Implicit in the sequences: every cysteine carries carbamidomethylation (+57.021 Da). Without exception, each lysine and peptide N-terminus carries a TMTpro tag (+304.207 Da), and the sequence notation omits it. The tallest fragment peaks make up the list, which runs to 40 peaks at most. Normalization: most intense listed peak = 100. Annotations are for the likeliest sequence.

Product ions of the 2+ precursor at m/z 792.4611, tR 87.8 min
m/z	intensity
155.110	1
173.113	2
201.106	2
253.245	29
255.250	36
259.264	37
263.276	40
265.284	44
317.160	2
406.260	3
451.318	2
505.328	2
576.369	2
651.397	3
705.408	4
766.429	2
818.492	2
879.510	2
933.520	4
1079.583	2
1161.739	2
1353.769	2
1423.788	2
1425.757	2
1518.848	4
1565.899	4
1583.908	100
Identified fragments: 451.32 is y1 +K; 651.40 is y3 +AE; 766.43 is y4 +D; 879.51 is y5 +L; 1079.58 is y7 +AE; 406.26 is b1 +T; 505.33 is b2 +V; 576.37 is b3 +A; 705.41 is b4 +E; 818.49 is b5 +L; 933.52 is b6 +D; 1583.91 is parent
Candidate: TVAELDAEK
Match confidence: 0.90
Formula: C57[13C]14H120N12[15N]4O23
Mass error: +0.8 ppm
Explained intensity: 38%
Protein: NAD(P) transhydrogenase, mitochondrial (LOC100766566, A0A8C2MVI4)
Position in protein: 454-462
Organism: Cricetulus griseus
Residues whose order the peaks leave open: A7-E8

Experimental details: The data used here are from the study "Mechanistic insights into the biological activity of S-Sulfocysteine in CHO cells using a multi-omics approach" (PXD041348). Material from Cricetulus griseus was analysed. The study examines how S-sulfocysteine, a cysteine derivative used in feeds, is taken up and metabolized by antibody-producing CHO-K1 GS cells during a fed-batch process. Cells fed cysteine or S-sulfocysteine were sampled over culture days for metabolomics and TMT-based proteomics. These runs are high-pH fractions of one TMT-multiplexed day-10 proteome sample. The sample: run type: fraction series; strain: CHO-K1 GS; material: cells; extract: tryptic peptides, high pH reversed-phase fraction; fraction: fraction 2. Cleavage enzyme: trypsin. MS used: timsTOF Pro.